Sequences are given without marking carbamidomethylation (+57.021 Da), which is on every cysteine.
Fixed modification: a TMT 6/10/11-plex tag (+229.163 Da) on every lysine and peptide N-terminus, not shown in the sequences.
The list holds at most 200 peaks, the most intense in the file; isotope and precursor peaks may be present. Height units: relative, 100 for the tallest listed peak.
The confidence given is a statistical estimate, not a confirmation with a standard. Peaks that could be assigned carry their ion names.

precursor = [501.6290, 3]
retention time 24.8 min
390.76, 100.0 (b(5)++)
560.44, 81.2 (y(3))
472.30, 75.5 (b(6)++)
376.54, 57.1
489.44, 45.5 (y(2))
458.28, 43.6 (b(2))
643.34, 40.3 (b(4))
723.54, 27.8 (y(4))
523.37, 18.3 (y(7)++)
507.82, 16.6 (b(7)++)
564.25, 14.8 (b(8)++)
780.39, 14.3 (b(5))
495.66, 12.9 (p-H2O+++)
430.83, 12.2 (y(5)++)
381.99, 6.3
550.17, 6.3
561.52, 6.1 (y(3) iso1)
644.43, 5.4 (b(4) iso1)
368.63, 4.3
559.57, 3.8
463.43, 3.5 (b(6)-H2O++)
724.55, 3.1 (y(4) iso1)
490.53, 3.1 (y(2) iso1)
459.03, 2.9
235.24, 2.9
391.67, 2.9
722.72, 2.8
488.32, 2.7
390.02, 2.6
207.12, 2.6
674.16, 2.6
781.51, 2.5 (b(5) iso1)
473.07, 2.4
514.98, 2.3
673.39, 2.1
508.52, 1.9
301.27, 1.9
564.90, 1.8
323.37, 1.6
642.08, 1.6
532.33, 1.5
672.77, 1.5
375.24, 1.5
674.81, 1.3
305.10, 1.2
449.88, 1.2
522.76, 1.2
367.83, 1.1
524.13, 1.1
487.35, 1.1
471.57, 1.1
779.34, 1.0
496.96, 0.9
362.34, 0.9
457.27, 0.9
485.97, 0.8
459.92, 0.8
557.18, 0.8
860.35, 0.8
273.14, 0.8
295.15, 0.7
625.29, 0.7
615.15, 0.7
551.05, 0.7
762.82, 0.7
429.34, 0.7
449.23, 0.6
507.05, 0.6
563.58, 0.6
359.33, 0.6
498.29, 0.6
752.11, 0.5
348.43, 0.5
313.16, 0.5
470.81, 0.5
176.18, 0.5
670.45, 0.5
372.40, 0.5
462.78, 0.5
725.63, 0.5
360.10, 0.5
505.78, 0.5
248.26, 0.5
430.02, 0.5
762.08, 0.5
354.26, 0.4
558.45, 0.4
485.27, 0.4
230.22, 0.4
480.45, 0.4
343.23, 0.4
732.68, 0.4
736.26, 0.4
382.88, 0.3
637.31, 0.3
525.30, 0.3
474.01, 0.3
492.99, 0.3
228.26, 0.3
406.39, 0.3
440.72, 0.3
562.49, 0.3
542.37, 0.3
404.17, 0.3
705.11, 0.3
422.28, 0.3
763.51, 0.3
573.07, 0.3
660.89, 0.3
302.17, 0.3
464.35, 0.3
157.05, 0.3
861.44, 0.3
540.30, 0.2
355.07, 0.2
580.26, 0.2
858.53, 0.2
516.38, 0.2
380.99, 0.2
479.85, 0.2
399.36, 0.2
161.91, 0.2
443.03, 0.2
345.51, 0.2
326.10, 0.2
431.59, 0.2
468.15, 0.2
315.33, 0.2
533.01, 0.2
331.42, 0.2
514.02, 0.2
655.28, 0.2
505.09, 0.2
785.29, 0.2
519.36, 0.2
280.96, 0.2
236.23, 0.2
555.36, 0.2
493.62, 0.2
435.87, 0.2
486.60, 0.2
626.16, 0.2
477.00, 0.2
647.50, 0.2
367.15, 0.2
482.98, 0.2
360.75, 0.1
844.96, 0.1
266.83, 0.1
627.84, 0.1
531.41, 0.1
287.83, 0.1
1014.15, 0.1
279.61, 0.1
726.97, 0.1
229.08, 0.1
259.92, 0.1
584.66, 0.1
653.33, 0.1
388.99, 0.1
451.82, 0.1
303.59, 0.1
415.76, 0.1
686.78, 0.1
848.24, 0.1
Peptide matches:
* LDGQHYAIK 99%
Chemical formula: C63[13C]8H113N15[15N]2O18
Theoretical neutral mass: 1501.8659 Da
Mass error: -0.5 ppm
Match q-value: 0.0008
Observed mass: 1501.865 Da
Order not shown by the fragments: L1-D2, G3-Q4

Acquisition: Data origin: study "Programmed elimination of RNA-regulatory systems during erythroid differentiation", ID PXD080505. Species in the dataset: Homo sapiens and Mus musculus. Sample details: material: sorted blood reticulocytes; method: TMT multiplexed, SPS-MS3 with FAIMS; fraction: BPRP fraction 09. The sample was digested using trypsin. Fragmentation was done with CID. Expect fragment mass errors of up to 0.5 m/z.